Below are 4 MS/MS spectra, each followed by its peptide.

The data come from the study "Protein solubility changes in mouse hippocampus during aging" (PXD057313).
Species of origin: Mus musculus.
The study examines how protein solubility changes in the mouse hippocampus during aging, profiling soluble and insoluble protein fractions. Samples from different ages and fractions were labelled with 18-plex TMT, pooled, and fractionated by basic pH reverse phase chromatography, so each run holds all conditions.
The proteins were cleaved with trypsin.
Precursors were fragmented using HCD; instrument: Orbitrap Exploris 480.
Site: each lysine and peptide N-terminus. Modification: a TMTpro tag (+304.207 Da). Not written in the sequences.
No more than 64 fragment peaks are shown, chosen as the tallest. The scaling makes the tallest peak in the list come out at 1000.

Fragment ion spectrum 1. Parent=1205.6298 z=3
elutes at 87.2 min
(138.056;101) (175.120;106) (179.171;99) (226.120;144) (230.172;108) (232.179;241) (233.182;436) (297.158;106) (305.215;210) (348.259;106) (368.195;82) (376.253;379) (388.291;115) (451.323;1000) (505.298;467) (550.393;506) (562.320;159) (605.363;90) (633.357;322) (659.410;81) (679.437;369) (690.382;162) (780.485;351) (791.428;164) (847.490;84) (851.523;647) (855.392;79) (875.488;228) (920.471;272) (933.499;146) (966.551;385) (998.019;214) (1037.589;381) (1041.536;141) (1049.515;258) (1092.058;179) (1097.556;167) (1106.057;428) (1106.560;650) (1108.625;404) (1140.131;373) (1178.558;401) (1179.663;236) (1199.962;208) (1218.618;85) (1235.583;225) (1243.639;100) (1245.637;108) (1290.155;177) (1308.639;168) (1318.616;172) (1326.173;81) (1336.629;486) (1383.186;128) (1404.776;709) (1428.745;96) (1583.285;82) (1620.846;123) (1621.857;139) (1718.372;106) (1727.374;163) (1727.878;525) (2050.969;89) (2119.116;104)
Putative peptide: AEGAGTEEEGTPKESEPQAAADATEVK
How sure: 0.99
PTMs: only the fixed ones; Error: +7.2 ppm; Residues whose order the peaks leave open: P12-K13, P17-Q18
Marked peaks: {"int(PQ)": 226.120, "int(PQA)": 297.158, "tag ion": 305.215, "a1": 348.259, "int(PQAA)": 368.195, "b1": 376.253, "y1": 451.323, "b2": 505.298, "y2": 550.393, "b3": 562.320, "a4": 605.363, "b4": 633.357, "int(PKE)": 659.410, "y3": 679.437, "b5": 690.382, "y4": 780.485, "b6": 791.428, "y5": 851.523, "int(PKESE)": 875.488, "b7": 920.471, "b13++": 933.499, "y6": 966.551, "b14++": 998.019, "y7": 1037.589, "b15++": 1041.536, "b8": 1049.515, "b16++": 1106.057, "b16++ isotope": 1106.560, "y8": 1108.625, "y16++": 1140.131, "b9": 1178.558, "y9": 1179.663, "prec-NH3+++": 1199.962, "b18++": 1218.618, "b10": 1235.583, "a11": 1308.639, "b11-H2O": 1318.616, "b11": 1336.629, "y11": 1404.776, "y13": 1620.846, "y13 isotope": 1621.857}

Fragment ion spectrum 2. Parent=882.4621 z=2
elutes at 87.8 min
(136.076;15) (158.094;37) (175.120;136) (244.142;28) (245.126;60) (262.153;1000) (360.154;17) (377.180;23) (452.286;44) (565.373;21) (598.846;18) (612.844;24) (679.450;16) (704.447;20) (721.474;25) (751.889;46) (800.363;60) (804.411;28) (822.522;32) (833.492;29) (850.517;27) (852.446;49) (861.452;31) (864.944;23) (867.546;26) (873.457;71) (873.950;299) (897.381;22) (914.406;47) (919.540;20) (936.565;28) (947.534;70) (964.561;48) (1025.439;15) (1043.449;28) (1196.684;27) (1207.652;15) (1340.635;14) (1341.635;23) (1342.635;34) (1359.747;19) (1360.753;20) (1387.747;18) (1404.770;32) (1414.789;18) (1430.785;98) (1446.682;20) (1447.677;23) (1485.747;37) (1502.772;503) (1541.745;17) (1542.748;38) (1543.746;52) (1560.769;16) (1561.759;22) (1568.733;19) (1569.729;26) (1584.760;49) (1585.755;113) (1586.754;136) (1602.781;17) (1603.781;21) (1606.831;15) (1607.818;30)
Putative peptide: FLRENPYYDSR
How sure: 0.99
PTMs: only the fixed ones; Error: +7.5 ppm; Residues whose order the peaks leave open: P6-Y7
Marked peaks: {"Y immonium": 136.076, "y1-NH3": 158.094, "y1": 175.120, "y2-H2O": 244.142, "y2-NH3": 245.126, "y2": 262.153, "y3-NH3": 360.154, "y3": 377.180, "b1": 452.286, "b2": 565.373, "b7++": 612.844, "b3-NH3": 704.447, "b3": 721.474, "b9++": 751.889, "y6": 800.363, "a4": 822.522, "b4-NH3": 833.492, "b4": 850.517, "prec-H2O++": 873.457, "prec-NH3++": 873.950, "y7-NH3": 897.381, "y7": 914.406, "a5": 936.565, "b5-NH3": 947.534, "b5": 964.561, "y8-H2O": 1025.439, "y8": 1043.449, "b7-NH3": 1207.652, "a8": 1359.747, "a8 isotope": 1360.753, "b8": 1387.747, "b9-NH3": 1485.747, "b9": 1502.772}

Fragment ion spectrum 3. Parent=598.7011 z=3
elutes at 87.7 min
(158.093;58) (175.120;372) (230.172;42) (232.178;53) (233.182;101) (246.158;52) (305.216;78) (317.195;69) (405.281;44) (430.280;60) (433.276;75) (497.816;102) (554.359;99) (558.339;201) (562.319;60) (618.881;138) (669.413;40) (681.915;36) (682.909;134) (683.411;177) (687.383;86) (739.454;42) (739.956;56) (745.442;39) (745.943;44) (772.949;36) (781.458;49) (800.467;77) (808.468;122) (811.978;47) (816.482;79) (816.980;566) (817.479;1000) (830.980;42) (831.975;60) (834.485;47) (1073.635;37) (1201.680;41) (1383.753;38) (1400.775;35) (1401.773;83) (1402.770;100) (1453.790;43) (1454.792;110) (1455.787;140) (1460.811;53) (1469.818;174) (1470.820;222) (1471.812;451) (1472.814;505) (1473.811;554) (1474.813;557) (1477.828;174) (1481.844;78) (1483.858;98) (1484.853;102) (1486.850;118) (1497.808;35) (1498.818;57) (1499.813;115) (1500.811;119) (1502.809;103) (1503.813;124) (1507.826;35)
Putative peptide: QEKLEQLAAR
How sure: 0.99
PTMs: only the fixed ones; Error: +8.8 ppm; Residues whose order the peaks leave open: none
Marked peaks: {"y1-NH3": 158.093, "y1": 175.120, "y2": 246.158, "tag ion": 305.216, "y3": 317.195, "a1": 405.281, "y4": 430.280, "b1": 433.276, "b3++": 497.816, "b4++": 554.359, "y5": 558.339, "b2": 562.319, "b5++": 618.881, "b6++": 682.909, "b6++ isotope": 683.411, "y6": 687.383, "b7++": 739.454, "b7++ isotope": 739.956, "y7": 800.467}

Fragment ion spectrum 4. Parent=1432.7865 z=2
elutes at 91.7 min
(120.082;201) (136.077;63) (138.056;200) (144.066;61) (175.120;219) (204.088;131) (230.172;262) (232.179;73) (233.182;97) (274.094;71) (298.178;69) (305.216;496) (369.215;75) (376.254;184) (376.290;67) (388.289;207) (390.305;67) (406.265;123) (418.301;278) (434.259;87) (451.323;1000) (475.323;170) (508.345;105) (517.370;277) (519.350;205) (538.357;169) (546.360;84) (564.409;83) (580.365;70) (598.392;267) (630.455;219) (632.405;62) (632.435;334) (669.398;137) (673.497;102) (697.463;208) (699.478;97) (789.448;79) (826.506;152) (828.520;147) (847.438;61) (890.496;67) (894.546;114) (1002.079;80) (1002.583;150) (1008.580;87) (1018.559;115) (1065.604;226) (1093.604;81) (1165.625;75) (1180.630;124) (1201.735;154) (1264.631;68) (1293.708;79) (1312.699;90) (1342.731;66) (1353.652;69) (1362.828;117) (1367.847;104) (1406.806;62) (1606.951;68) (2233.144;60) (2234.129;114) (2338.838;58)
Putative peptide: AVANETGAFFFLINGPEIMSK
How sure: 0.99
PTMs: only the fixed ones; Error: +5.1 ppm; Residues whose order the peaks leave open: N4-E5, G7-A8, F11-N14, P16-I18
Marked peaks: {"F immonium": 120.082, "tag ion": 305.216, "b1": 376.254, "y1": 451.323, "b2": 475.323, "y2": 538.357, "b3": 546.360, "y3": 669.398, "b5": 789.448, "b6": 890.496, "y6": 1008.580, "b8": 1018.559, "y7": 1065.604, "b9": 1165.625, "b10": 1312.699}